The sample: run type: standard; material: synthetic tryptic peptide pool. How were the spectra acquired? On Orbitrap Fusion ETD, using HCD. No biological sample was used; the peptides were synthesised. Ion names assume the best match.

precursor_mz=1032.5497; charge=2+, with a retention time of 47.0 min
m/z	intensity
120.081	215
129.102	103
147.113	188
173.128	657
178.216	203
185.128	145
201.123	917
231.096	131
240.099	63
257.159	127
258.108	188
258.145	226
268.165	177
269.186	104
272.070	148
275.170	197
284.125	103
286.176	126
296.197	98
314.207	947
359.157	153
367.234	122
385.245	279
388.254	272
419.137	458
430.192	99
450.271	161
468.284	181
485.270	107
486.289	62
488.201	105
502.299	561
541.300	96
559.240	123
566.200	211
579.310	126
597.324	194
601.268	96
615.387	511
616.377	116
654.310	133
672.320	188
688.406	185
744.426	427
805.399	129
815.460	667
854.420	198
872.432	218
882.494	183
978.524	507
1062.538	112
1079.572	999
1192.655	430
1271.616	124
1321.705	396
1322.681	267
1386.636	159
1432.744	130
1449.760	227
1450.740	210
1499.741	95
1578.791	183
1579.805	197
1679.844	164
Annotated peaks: 147.113 is y1, 275.170 is y2, 388.254 is y3, 502.299 is y4, 615.387 is y5, 744.426 is y6, 815.460 is y7, 978.524 is y8, 1079.572 is y9, 1192.655 is y10, 1321.705 is y11, 1578.791 is y13, 1679.844 is y14, 201.123 is b2, 314.207 is b3, 385.245 is b4, 486.289 is b5, 872.432 is b8, 129.102 is y1-H2O, 257.159 is y2-H2O, 258.145 is y2-NH3, 485.270 is y4-NH3, 1062.538 is y9-NH3, 1432.744 is y12-NH3, 296.197 is b3-H2O, 367.234 is b4-H2O, 468.284 is b5-H2O, 597.324 is b6-H2O, 854.420 is b8-H2O, 173.128 is a2, 185.128 is int. LA, 231.096 is int. TE, 240.099 is int. EQ-H2O, 258.108 is int. EQ, 268.165 is int. LAT-H2O, 286.176 is int. LAT, 359.157 is int. TEQ, 430.192 is int. ATEQ, 488.201 is int. TEQE, 1579.805 is y13 isotope
What it could be:
1. SILATEQEITYAELNLQK | secure, 99%
Modifications: none
Calculated mass: 2063.0787 Da
Mass error: +3.0 ppm
Share of listed intensity explained: 74%
Backbone bonds with an ion: 15 of 17
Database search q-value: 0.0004
Observed mass: 2063.085 Da
Cleavage: one end was not made by the enzyme
Order not shown by the fragments: S1-I2, E6-Q7